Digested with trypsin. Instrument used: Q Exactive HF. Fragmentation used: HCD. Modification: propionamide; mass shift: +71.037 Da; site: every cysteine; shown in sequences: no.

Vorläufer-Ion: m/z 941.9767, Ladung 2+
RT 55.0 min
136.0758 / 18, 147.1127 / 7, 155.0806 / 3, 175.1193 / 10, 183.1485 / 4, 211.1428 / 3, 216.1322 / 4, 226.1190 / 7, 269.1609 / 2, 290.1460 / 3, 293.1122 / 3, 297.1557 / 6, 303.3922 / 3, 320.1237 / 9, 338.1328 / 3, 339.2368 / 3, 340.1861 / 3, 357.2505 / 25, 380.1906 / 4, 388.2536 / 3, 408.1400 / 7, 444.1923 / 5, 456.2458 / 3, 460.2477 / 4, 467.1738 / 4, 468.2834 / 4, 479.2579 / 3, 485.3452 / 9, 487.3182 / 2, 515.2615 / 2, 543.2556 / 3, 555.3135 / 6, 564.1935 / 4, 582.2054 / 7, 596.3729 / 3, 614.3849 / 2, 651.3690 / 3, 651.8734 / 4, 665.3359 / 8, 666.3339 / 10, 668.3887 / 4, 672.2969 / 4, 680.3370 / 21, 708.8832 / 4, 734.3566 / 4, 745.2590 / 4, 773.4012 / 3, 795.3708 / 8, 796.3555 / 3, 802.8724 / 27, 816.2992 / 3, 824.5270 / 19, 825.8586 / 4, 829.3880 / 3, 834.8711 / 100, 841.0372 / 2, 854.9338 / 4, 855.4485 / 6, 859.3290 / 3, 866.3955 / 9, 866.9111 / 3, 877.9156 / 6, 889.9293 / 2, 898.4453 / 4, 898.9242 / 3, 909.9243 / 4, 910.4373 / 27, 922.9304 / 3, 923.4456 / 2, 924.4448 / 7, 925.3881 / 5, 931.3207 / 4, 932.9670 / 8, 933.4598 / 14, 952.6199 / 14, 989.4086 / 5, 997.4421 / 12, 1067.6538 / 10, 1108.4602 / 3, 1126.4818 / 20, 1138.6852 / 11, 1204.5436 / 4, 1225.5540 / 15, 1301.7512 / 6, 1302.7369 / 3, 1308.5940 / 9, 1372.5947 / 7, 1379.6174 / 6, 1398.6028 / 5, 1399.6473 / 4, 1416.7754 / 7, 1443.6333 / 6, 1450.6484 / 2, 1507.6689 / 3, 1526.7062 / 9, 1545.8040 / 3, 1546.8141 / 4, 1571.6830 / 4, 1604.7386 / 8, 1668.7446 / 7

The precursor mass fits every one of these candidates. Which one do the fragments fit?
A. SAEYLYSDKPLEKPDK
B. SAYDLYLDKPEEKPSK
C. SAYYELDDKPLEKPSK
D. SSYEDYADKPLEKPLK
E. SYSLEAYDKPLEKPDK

D, namely SSYEDYADKPLEKPLK. Matched ions (b and y): 2 for A, 2 for B, 2 for C, 24 for D and 5 for E.

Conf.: 0.99
Peak identities: 136.0758 imm. Y, 147.1127 y1, 320.1237 b3-H2O, 338.1328 b3, 339.2368 y3-H2O, 340.1861 PLE internal, 357.2505 y3, 408.1400 YED internal, 467.1738 b4, 468.2834 KPLE internal, 485.3452 y4, 564.1935 b5-H2O, 582.2054 b5, 596.3729 y5-H2O, 614.3849 y5, 651.3690 y11^2, 651.8734 y11^2 iso1, 708.8832 y12^2, 745.2590 b6, 773.4012 y13^2, 816.2992 b7, 824.5270 y7, 854.9338 y14^2, 889.9293 y15-NH3^2, 898.4453 y15^2, 931.3207 b8, 932.9670 precursor-H2O^2, 933.4598 precursor-NH3^2, 952.6199 y8, 1067.6538 y9, 1138.6852 y10, 1301.7512 y11, 1398.6028 b12, 1416.7754 y12, 1526.7062 b13, 1545.8040 y13, 1546.8141 y13 iso1